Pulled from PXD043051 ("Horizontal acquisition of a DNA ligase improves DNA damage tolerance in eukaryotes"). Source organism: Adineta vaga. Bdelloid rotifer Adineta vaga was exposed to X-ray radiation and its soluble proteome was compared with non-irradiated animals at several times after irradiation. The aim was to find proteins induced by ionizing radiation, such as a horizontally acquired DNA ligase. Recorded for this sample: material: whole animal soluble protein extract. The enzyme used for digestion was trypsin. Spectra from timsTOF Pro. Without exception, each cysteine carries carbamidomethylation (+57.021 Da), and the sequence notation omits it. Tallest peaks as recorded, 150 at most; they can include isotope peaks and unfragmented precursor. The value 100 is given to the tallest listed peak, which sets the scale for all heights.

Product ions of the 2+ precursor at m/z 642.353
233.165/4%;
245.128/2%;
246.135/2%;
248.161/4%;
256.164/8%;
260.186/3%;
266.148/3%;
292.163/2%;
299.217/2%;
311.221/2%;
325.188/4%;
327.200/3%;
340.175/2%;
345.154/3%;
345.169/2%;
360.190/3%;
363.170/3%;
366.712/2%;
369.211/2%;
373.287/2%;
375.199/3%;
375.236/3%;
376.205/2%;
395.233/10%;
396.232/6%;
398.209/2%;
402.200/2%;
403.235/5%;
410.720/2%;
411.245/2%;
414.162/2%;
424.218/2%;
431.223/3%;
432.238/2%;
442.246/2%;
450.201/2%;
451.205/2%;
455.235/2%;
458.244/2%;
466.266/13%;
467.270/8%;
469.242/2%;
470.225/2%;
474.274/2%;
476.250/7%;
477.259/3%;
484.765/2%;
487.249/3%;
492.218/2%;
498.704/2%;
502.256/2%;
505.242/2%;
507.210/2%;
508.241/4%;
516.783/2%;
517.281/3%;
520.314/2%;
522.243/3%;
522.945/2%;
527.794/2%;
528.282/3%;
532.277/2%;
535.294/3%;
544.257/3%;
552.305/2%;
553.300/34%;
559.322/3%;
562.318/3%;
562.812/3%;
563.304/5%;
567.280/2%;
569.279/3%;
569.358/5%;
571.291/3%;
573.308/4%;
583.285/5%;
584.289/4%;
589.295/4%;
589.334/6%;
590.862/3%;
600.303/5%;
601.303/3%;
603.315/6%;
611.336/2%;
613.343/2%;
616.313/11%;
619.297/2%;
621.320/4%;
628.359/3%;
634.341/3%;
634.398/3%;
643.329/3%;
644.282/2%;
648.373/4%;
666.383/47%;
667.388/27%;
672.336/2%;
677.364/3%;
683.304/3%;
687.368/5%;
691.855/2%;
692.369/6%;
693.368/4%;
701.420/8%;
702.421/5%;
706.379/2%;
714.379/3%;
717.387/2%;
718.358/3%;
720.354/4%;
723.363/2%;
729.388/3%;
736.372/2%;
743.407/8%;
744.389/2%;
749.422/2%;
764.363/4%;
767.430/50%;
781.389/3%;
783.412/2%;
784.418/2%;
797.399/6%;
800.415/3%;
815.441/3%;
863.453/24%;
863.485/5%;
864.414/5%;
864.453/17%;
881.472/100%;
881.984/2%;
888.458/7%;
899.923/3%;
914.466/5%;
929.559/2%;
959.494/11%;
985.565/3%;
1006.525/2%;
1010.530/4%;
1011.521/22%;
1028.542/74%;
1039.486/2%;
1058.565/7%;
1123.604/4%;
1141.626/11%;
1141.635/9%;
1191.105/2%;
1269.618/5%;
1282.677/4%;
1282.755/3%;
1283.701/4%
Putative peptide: AALFNTLSAFTK
Probability: 99%
Mods: none
Molecular formula: C60H94N14O17
Theoretical neutral mass: 1282.6921 Da
Cleavages seen: 9 of 11
Residues whose order the peaks leave open: T11-K12
Peak identities: 881.47 -> y8 | 1028.54 -> y9 | 767.43 -> y7 | 666.38 -> y6 | 553.30 -> y5 | 667.39 -> y6 iso1 | 863.45 -> y8-H2O | 1011.52 -> y9-NH3 | 864.45 -> y8-H2O iso1 | 466.27 -> y4 | 1141.63 -> y10 | 395.23 -> y3 | 467.27 -> y4 iso1 | 256.16 -> b3 | 476.25 -> int. LFNT | 396.23 -> y3 iso1 | 403.24 -> b4 | 1010.53 -> y9-H2O | 648.37 -> y6-H2O | 248.16 -> y2 | 1123.60 -> y10-H2O | 1283.70 -> precursor | 363.17 -> int. FNT | 562.81 -> y10-NH3 2+ | 562.32 -> y10-H2O 2+ | 345.15 -> int. FNT-H2O | 535.29 -> y5-H2O | 517.28 -> b5 | 375.24 -> a4 | 714.38 -> b7-NH3 | 749.42 -> y7-H2O | 432.24 -> y8-H2O 2+